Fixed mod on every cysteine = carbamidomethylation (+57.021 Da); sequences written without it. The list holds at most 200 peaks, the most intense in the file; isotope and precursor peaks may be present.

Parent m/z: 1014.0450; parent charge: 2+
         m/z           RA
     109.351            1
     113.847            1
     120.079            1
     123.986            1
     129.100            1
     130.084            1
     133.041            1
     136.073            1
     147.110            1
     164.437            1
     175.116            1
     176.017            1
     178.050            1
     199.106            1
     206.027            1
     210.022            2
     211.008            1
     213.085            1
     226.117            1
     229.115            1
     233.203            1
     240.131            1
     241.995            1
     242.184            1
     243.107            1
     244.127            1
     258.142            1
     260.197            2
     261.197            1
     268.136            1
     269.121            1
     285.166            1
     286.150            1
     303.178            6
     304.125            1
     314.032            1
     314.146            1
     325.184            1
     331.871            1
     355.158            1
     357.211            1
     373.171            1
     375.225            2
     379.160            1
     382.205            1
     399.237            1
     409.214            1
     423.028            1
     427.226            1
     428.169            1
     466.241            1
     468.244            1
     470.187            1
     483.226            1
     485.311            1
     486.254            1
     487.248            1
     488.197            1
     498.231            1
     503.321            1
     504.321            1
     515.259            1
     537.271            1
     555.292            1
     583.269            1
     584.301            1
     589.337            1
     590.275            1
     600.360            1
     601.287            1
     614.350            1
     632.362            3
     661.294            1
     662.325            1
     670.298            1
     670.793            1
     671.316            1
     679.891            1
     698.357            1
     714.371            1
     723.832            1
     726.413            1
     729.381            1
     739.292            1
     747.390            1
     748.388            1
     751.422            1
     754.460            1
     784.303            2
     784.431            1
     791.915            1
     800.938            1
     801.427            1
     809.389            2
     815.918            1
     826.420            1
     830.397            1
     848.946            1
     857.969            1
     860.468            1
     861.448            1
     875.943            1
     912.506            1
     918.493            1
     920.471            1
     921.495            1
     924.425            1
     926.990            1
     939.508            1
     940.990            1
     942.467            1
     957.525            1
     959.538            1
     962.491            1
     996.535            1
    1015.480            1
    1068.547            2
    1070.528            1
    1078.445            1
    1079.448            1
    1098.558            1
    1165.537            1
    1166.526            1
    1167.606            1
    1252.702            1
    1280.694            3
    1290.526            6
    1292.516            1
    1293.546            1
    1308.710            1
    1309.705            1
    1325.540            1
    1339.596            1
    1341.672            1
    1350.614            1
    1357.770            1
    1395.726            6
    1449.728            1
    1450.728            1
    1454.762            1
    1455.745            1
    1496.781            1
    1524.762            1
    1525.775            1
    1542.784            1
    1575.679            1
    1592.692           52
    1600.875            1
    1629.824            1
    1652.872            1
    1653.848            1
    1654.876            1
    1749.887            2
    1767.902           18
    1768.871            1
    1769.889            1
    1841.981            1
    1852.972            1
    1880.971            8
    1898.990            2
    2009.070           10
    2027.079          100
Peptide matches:
1. GGAGALGADRIEVIDEKDLK [0.90]
Modified residues: none
Formula: C86H147N25O31
Calculated monoisotopic mass: 2026.0695 Da
Precursor mass error: +2.9 ppm
Share of listed intensity explained: 62%
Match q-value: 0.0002
Protein: Uncharacterized protein (ACA1_142840, L8HBI7)
Organism: Acanthamoeba castellanii
Order not fixed by the main ion series: G1-A3, G7-A8
Ion assignments:
| m/z | ion |
|---|---|
| 2027.079 | precursor |
| 1767.902 | b18 |
| 1880.971 | b19 |
| 1395.726 | b15 |
| 632.362 | y5 |
| 1280.694 | b14 |
| 1749.887 | b18-H2O |
| 809.389 | b10-NH3 |
| 375.225 | y3 |
| 260.197 | y2 |
| 1068.547 | b12 |
| 1167.606 | b13 |
| 1852.972 | a19 |
| 1524.762 | b16 |
| 1525.775 | b16 13C |
| 747.390 | y6 |
| 503.321 | y4 |
| 1652.872 | b17 |
| 1357.770 | y11 |
| 373.171 | DEK internal |
| 314.146 | b5 |
| 286.150 | a5 |
| 147.110 | y1 |
| 959.538 | y8 |
| 860.468 | y7 |
| 939.508 | b11 |
| 399.237 | a6 |
| 826.420 | b10 |
| 427.226 | b6 |
| 488.197 | DEKD internal |
| 614.350 | y5-H2O |
| 357.211 | y3-H2O |
| 1841.981 | y17 |
| 486.254 | IDEK internal |
| 1252.702 | a14 |
| 1496.781 | a16 |
| 243.107 | b4 |
| 130.084 | y1-NH3 |
| 912.506 | y17-H2O 2+ |
| 555.292 | b8 |
| 800.938 | y14 2+ |
| 409.214 | b6-H2O |
| 698.357 | b15 2+ |
| 729.381 | y6-H2O |
| 466.241 | b7-H2O |
| 485.311 | y4-H2O |
| 921.495 | y17 2+ |
| 940.990 | b19 2+ |
| 504.321 | y4 13C |
| 748.388 | y6 13C |
| 875.943 | b18-NH3 2+ |

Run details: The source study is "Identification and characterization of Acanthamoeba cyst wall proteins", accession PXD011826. The material is from Acanthamoeba castellanii str. Neff. The peptides result from digestion with trypsin.